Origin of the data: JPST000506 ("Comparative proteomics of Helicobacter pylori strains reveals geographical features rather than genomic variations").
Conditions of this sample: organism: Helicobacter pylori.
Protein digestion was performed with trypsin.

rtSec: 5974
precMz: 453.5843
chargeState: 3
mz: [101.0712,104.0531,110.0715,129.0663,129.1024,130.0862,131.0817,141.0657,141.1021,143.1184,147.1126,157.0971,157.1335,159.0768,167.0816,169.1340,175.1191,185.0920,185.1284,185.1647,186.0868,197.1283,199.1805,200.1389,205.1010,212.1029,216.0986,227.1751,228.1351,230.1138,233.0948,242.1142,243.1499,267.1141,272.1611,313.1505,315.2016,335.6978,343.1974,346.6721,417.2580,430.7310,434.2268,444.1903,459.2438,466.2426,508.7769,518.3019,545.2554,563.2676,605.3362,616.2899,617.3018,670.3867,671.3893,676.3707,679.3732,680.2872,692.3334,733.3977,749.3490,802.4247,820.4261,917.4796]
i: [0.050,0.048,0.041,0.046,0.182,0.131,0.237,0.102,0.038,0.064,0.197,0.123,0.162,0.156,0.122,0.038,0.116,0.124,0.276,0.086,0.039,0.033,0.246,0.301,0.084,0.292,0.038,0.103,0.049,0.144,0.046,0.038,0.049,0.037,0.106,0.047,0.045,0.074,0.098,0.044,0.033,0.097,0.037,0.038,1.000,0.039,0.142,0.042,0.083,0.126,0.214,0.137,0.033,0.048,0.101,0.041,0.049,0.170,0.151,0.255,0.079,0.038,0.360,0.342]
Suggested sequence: ASAIVPSGASTGK[+57.0215]R
ID confidence: 75%
Peak assignments: 101.0712 internal GA-CO, 129.0663 internal GA, 131.0817 a2, 141.0657 b2-H2O, 157.0971 internal PS-CO, 157.1335 internal AI-CO, 159.0768 b2, 167.0816 internal PS-H2O, 169.1340 internal VP-CO, 175.1191 y1, 185.0920 internal PS, 185.1284 internal AI, 197.1283 internal VP, 212.1029 b3-H2O, 216.0986 internal SGA, 230.1138 b3, 242.1142 internal PSG, 272.1611 internal SAI, 313.1505 internal PSGA, 315.2016 a4, 343.1974 b4, 417.2580 y3, 459.2438 y9^2, 508.7769 y10^2, 518.3019 y4, 605.3362 y5, 676.3707 y6, 733.3977 y7, 820.4261 y8, 917.4796 y9